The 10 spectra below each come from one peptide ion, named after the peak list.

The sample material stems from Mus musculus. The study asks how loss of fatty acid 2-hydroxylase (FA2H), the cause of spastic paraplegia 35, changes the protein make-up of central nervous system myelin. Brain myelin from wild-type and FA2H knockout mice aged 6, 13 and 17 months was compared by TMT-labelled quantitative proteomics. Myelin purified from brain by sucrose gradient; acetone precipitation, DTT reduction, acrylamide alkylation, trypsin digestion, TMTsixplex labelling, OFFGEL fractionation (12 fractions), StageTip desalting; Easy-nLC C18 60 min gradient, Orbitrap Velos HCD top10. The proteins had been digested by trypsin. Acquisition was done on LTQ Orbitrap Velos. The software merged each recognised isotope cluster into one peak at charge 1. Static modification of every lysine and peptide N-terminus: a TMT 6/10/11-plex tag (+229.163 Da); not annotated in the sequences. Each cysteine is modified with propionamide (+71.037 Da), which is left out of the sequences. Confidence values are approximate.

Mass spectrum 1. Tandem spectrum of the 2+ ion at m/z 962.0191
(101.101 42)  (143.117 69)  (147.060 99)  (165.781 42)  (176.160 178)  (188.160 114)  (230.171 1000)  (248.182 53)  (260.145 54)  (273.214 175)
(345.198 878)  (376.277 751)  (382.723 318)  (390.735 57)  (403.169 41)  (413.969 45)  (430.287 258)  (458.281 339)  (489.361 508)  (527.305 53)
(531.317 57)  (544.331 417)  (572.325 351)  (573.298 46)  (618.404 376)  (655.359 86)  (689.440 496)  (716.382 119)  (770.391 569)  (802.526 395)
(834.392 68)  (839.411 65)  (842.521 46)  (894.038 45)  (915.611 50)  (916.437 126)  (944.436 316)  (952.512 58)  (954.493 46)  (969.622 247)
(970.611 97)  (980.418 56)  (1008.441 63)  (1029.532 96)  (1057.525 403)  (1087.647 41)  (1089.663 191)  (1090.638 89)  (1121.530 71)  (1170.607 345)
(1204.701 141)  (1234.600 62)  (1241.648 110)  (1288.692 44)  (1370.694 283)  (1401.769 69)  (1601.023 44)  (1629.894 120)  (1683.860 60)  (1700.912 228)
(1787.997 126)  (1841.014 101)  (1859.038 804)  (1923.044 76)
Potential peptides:
* DLNM(ox)DCIIAEIK - 0.99
Mods: oxidation on M4; Matched intensity: 68%; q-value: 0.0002; Residues whose order the peaks leave open: none
What each peak is: 230.17 (cleaved tag) | 345.20 (b1) | 376.28 (y1) | 403.17 (int DCI) | 430.29 (a2) | 458.28 (b2) | 489.36 (y2) | 544.33 (a3) | 572.33 (b3) | 618.40 (y3) | 655.36 (b4-CH4SO) | 689.44 (y4) | 770.39 (b5-CH4SO) | 802.53 (y5) | 834.39 (b5) | 915.61 (y6) | 944.44 (b6-CH4SO) | 1008.44 (b6) | 1057.53 (b7-CH4SO) | 1089.66 (y7) | 1121.53 (b7) | 1170.61 (b8-CH4SO) | 1204.70 (y8) | 1234.60 (b8) | 1241.65 (b9-CH4SO) | 1370.69 (b10-CH4SO) | 1401.77 (y10-CH4SO) | 1923.04 (precursor)

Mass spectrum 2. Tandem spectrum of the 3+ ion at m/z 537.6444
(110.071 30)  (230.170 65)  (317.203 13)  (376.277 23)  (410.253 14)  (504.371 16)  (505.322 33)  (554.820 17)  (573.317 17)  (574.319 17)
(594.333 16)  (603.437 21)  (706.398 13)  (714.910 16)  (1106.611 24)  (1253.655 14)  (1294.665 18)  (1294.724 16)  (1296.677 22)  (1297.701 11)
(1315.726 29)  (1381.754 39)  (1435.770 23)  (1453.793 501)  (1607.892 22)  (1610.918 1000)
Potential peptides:
* SWMKDEK - 0.90
Mods: only the fixed ones; Matched intensity: 58%; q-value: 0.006; Residues whose order the peaks leave open: W2-D5
What each peak is: 230.17 (cleaved tag) | 317.20 (b1) | 376.28 (y1) | 505.32 (y2) | 1106.61 (b5) | 1294.72 (y6) | 1610.92 (precursor)

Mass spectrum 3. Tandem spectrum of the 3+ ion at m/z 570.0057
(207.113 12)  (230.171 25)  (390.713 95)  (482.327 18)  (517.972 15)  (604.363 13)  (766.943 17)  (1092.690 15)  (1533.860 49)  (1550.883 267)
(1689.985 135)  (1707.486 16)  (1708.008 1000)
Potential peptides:
* DRDEMVKK - 0.90
Mods: only the fixed ones; Matched intensity: 64%; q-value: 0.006; Residues whose order the peaks leave open: D1-R2, M5-K8
What each peak is: 230.17 (cleaved tag) | 482.33 (y4 2+) | 604.36 (y6 2+) | 1092.69 (y5) | 1708.01 (precursor)

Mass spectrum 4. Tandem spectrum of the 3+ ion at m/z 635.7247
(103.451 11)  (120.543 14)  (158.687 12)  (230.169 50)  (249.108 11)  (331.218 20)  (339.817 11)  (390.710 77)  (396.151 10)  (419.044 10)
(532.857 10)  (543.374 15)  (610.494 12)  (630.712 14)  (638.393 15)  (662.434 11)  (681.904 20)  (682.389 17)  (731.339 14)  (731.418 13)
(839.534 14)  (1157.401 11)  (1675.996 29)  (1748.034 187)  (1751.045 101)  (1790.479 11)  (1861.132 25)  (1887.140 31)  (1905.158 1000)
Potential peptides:
* TLVSPNKTETK - 0.90
Mods: only the fixed ones; Matched intensity: 63%; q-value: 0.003; Residues whose order the peaks leave open: L2-V3, P5-K11
What each peak is: 230.17 (cleaved tag) | 331.22 (b1) | 543.37 (b3) | 638.39 (y7 2+) | 681.90 (y8 2+) | 1905.16 (precursor)

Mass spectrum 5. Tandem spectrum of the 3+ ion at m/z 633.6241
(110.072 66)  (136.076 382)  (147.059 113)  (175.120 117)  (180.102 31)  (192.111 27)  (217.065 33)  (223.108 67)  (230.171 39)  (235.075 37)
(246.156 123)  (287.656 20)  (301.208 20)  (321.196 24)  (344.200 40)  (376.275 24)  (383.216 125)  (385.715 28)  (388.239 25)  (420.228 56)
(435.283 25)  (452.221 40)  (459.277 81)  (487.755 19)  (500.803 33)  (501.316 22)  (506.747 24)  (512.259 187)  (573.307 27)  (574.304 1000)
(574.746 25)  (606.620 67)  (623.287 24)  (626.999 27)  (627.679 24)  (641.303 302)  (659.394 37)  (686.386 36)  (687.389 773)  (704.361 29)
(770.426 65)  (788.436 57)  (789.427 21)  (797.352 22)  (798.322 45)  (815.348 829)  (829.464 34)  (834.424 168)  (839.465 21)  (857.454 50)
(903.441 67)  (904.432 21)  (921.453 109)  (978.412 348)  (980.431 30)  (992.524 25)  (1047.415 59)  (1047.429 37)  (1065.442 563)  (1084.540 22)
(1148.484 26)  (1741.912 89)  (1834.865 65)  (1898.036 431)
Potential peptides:
* ASADLM(ox)SYCEEHAR - 0.99
Mods: oxidation on M6; Matched intensity: 77%; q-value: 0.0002; Residues whose order the peaks leave open: none
What each peak is: 110.07 (Imm-H) | 136.08 (Imm-Y) | 175.12 (y1) | 192.11 (y3 2+) | 217.07 (int M(ox)S-H2O) | 230.17 (cleaved tag) | 235.08 (int M(ox)S) | 246.16 (y2) | 301.21 (b1) | 383.22 (y3) | 388.24 (b2) | 459.28 (b3) | 512.26 (y4) | 574.30 (b4) | 623.29 (y5-H2O) | 641.30 (y5) | 659.39 (a5) | 687.39 (b5) | 770.43 (b6-CH4SO) | 798.32 (y6-NH3) | 815.35 (y6) | 834.42 (b6) | 857.45 (b7-CH4SO) | 903.44 (b7-H2O) | 921.45 (b7) | 978.41 (y7) | 1047.43 (y8-H2O) | 1065.44 (y8) | 1148.48 (y9-CH4SO)

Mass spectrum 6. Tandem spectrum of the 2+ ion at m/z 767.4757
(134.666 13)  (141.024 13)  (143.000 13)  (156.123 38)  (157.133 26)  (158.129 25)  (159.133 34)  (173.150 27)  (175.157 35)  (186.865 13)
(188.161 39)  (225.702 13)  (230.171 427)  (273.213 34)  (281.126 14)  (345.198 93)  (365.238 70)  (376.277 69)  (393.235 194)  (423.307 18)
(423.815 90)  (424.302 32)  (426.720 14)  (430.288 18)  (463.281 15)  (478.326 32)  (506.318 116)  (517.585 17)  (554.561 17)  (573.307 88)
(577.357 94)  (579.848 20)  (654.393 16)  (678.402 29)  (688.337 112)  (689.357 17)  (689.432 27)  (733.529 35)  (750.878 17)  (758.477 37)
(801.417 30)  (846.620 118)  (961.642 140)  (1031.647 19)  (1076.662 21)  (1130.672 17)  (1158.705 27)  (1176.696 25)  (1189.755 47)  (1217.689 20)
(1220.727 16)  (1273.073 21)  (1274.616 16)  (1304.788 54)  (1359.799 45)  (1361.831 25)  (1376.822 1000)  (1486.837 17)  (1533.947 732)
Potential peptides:
* DLDDLKK - 0.98
Mods: only the fixed ones; Matched intensity: 45%; Residues whose order the peaks leave open: none
What each peak is: 230.17 (cleaved tag) | 345.20 (b1) | 376.28 (y1) | 430.29 (a2) | 573.31 (b3) | 579.85 (b6 2+) | 688.34 (b4) | 733.53 (y2) | 758.48 (precursor-H2O 2+) | 801.42 (b5) | 846.62 (y3) | 961.64 (y4) | 1076.66 (y5) | 1189.76 (y6) | 1533.95 (precursor)

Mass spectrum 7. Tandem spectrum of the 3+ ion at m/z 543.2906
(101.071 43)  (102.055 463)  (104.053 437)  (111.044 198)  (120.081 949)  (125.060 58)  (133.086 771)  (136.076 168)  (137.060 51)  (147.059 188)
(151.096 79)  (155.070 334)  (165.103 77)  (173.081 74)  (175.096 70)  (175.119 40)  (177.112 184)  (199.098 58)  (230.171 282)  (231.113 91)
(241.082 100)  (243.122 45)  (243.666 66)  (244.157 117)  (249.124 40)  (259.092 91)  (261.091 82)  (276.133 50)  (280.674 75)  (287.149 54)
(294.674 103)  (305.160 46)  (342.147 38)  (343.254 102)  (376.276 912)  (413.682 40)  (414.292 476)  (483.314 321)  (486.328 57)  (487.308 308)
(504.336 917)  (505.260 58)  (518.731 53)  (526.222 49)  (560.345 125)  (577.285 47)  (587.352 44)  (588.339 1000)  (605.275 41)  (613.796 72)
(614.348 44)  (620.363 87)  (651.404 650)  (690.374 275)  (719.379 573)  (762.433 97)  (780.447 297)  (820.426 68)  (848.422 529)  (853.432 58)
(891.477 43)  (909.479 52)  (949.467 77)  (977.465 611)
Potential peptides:
* LACMEEFQK - 0.99
Mods: only the fixed ones; Matched intensity: 70%; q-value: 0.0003; Residues whose order the peaks leave open: none
What each peak is: 101.07 (Imm-Q) | 102.06 (Imm-E) | 104.05 (Imm-M) | 120.08 (Imm-F) | 230.17 (cleaved tag) | 241.08 (int EE-H2O) | 244.16 (y2-NH3 2+) | 259.09 (int EE) | 261.09 (int ME) | 276.13 (int FQ) | 343.25 (b1) | 376.28 (y1) | 414.29 (b2) | 486.33 (y2-H2O) | 487.31 (y2-NH3) | 504.34 (y2) | 560.35 (a3) | 588.34 (b3) | 651.40 (y3) | 719.38 (b4) | 762.43 (y4-H2O) | 780.45 (y4) | 820.43 (a5) | 848.42 (b5) | 891.48 (y5-H2O) | 949.47 (a6) | 977.47 (b6)

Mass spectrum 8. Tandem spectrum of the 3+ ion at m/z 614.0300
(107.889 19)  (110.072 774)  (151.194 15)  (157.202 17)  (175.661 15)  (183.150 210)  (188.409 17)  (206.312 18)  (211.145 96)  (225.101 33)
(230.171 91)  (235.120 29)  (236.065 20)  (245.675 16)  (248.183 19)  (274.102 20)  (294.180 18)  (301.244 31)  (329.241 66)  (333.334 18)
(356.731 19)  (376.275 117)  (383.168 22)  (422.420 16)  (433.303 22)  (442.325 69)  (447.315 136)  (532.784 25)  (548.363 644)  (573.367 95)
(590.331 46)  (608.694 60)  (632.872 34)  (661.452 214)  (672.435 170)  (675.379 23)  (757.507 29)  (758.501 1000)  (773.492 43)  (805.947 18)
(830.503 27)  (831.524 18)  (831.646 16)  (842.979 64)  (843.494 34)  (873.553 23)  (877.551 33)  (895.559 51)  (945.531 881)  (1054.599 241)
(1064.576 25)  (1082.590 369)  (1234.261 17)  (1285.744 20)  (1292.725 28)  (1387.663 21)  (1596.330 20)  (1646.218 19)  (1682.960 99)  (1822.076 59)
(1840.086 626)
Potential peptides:
* VIMVTGDHPITAK - 0.99
Mods: only the fixed ones; Matched intensity: 86%; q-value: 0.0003; Residues whose order the peaks leave open: T5-G6
What each peak is: 110.07 (Imm-H) | 183.15 (int PI-CO) | 211.15 (int PI) | 230.17 (cleaved tag) | 235.12 (int HP) | 301.24 (a1) | 329.24 (b1) | 376.28 (y1) | 442.33 (b2) | 447.32 (y2) | 548.36 (y3) | 573.37 (b3) | 590.33 (b9 2+) | 661.45 (y4) | 672.44 (b4) | 758.50 (y5) | 830.50 (b6) | 877.55 (y6-H2O) | 895.56 (y6) | 945.53 (b7) | 1054.60 (a8) | 1064.58 (b8-H2O) | 1082.59 (b8) | 1292.73 (b10) | 1840.09 (precursor)

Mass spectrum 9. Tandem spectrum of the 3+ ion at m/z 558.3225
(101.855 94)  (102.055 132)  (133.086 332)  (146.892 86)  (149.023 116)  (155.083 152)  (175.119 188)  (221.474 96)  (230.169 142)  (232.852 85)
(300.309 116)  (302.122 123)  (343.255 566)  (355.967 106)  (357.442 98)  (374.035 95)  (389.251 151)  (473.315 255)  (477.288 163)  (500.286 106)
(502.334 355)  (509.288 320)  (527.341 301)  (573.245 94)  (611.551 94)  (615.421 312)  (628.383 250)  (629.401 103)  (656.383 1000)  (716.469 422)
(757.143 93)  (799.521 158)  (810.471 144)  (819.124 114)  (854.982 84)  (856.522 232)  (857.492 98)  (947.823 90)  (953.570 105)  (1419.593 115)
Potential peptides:
* LPSEPGM(ox)TLLTIR - 0.98
Mods: oxidation on M7; Matched intensity: 57%; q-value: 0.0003; Residues whose order the peaks leave open: P2-S3, P5-M7, T11-I12
What each peak is: 102.06 (Imm-E) | 155.08 (int PG) | 175.12 (y1) | 230.17 (cleaved tag) | 343.26 (b1) | 389.25 (y3) | 500.29 (y9-H2O 2+) | 502.33 (y4) | 509.29 (y9 2+) | 527.34 (b3) | 615.42 (y5) | 656.38 (b4) | 716.47 (y6) | 856.52 (y8-CH4SO)

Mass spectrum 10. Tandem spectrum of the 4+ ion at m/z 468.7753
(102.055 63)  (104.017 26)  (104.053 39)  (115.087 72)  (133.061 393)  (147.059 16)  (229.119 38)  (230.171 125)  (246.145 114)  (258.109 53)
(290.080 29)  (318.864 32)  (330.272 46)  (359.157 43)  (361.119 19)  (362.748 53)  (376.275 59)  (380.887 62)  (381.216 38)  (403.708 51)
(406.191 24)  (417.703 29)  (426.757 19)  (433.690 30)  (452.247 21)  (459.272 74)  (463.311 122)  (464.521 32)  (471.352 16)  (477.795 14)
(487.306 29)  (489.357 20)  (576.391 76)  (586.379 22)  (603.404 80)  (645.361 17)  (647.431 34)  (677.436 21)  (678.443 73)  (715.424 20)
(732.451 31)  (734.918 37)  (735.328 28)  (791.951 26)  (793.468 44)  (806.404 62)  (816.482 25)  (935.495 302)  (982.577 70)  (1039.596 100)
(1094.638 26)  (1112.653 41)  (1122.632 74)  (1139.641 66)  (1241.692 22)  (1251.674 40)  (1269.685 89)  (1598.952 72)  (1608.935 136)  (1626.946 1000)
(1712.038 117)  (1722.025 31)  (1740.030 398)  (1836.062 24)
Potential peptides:
* KHEEGTEKLN - 0.99
Mods: only the fixed ones; Matched intensity: 64%; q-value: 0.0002; Residues whose order the peaks leave open: K1-H2
What each peak is: 102.06 (Imm-E) | 133.06 (y1) | 229.12 (y2-NH3) | 230.17 (cleaved tag) | 246.15 (y2) | 362.75 (b2 2+) | 380.89 (b6 3+) | 464.52 (precursor-NH3 4+) | 471.35 (int KL) | 487.31 (int EK) | 586.38 (y3-NH3) | 603.40 (y3) | 715.42 (y4-NH3) | 732.45 (y4) | 982.58 (b4) | 1039.60 (b5) | 1122.63 (b6-H2O) | 1241.69 (a7) | 1251.67 (b7-H2O) | 1269.69 (b7) | 1598.95 (a8) | 1608.94 (b8-H2O) | 1626.95 (b8) | 1712.04 (a9) | 1722.03 (b9-H2O) | 1740.03 (b9)